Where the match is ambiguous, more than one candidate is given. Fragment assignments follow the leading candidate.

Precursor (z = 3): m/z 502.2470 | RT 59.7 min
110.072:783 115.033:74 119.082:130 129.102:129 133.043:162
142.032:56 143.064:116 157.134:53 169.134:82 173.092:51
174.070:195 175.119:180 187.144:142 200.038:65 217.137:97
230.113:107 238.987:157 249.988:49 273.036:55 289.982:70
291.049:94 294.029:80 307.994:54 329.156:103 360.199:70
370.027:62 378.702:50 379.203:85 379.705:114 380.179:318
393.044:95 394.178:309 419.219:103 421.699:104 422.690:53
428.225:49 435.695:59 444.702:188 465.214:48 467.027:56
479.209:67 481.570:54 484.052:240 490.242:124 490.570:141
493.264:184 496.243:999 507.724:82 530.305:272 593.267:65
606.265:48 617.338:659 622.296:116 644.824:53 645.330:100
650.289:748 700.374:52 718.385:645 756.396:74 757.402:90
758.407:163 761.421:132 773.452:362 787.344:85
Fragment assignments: 175.119 y1 +R | 360.199 y3 +GQ | 530.305 y5 +GL | 617.338 y6 +S | 718.385 y7 +T | 428.225 y8++ +H | 329.156 b3 +RGD | 593.267 b5 +YT | 650.289 b6 +G | 787.344 b7 +H | 394.178 b7++ | 444.702 b8++ +T | 700.374 y7-H2O | 419.219 y8-H2O++ | 435.695 b8-H2O++ | 479.209 b9-H2O++ | 507.724 b10-H2O++ | 622.296 a6 | 496.243 precursor-H2O+++ | 110.072 imm. H
Ranked matches:
#1 RGDYTGHTSGLGQR - 99%
Modifications: none
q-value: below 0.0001
Protein match: Putative hydro-lyase PA2116 (PA2116, Q9I1Z9)
Residues: 23-36
Species: Pseudomonas aeruginosa

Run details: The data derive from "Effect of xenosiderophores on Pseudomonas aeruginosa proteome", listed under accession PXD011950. The sample was sourced from Pseudomonas aeruginosa PAO1. Conditions of this sample: strain: PAO1; material: cell lysate; medium: iron-starvation medium. enzyme=trypsin. The data come from Q Exactive.